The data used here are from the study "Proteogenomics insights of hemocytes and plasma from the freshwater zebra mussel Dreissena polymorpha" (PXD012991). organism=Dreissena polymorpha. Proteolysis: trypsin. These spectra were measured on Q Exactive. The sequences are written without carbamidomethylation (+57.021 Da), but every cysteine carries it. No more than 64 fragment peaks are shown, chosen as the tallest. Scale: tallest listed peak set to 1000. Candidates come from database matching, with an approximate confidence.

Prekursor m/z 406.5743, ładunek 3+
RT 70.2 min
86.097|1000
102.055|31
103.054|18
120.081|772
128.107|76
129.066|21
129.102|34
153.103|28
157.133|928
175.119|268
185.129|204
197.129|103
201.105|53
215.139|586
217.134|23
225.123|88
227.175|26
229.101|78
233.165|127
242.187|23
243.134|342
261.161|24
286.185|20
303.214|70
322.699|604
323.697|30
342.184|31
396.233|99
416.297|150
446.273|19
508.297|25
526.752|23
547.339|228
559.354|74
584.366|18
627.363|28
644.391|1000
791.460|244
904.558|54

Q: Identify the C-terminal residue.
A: The residue is arginine (R).

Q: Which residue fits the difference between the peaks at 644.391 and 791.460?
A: With a residue mass of 147.068, phenylalanine (F) matches the gap of 147.069.

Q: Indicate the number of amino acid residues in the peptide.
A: Number of residues: 10.

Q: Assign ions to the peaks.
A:
| m/z | ion |
|---|---|
| 86.097 | imm L/I |
| 102.055 | imm E |
| 120.081 | imm F |
| 157.133 | a2 |
| 175.119 | y1 |
| 185.129 | b2 |
| 201.105 | int(PM-CO) |
| 215.139 | int(LE-CO) |
| 225.123 | int(LE-H2O) |
| 229.101 | int(PM) |
| 233.165 | int(LF-CO) |
| 242.187 | int(LK) |
| 243.134 | int(LE) |
| 261.161 | int(LF) |
| 286.185 | y2-NH3 |
| 303.214 | y2 |
| 322.699 | y5²⁺ |
| 342.184 | int(PML) |
| 396.233 | y6²⁺ |
| 416.297 | y3 |
| 508.297 | y8-H2O²⁺ |
| 547.339 | y4 |
| 627.363 | y5-NH3 |
| 644.391 | y5 |
| 791.460 | y6 |

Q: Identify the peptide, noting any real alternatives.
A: ALELFPMLKR, very high

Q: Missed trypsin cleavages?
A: Missed after K9; count 1.

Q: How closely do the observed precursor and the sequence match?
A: The computed m/z is 406.5740; the error is therefore +0.7 ppm.

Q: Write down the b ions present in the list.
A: b2.